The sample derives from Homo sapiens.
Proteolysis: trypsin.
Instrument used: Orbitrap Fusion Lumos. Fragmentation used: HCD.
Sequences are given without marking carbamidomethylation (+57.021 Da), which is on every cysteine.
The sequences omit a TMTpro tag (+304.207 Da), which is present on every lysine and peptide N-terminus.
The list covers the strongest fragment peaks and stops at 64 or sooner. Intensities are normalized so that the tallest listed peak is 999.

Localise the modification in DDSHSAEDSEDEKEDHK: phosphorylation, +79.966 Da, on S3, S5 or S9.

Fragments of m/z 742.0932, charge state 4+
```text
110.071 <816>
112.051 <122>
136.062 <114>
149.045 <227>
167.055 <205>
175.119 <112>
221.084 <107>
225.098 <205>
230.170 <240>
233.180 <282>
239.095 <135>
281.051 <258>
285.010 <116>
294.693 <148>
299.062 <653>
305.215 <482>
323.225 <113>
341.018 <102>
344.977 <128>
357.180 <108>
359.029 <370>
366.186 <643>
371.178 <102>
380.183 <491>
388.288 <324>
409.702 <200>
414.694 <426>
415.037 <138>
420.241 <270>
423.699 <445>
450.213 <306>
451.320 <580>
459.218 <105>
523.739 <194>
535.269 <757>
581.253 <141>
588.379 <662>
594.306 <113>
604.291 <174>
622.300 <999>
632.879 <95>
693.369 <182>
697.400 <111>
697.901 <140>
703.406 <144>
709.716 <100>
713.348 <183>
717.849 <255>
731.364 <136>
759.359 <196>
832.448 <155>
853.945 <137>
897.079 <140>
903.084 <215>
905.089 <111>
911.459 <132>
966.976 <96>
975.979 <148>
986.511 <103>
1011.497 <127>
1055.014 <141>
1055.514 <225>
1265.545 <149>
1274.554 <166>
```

The position is S9, as in DDSHSAEDS(+79.97)EDEKEDHK. The observation of b5++ at 423.699, b7++ at 523.739 and b8++ at 581.253 is consistent with S9 and inconsistent with S5. S9, not S3, is consistent with b4++ at 380.183, b5++ at 423.699 and b3 at 622.300.

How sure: very strong
Peak identities: {"451.320": "y1 +K", "588.379": "y2 +H", "294.693": "y2++", "703.406": "y3 +D", "832.448": "y4 +E", "632.879": "y5++ +K", "697.400": "y6++ +E", "420.241": "b1 +D", "535.269": "b2 +D", "622.300": "b3 +S", "759.359": "b4 +H", "380.183": "b4++", "423.699": "b5++ +S", "459.218": "b6++ +A", "523.739": "b7++ +E", "581.253": "b8++ +D", "853.945": "y9-H3PO4++", "911.459": "y10-H3PO4++", "975.979": "y11-H3PO4++", "1011.497": "y12-H3PO4++", "1055.014": "y13-H3PO4++", "604.291": "b3-H2O", "371.178": "b4-H2O++", "414.694": "b5-H2O++", "450.213": "b6-H2O++", "594.306": "a3", "731.364": "a4", "225.098": "internal SH", "110.071": "Imm-H", "305.215": "intact tag", "697.901": "y6++ 13C", "1055.514": "y13-H3PO4++ 13C"}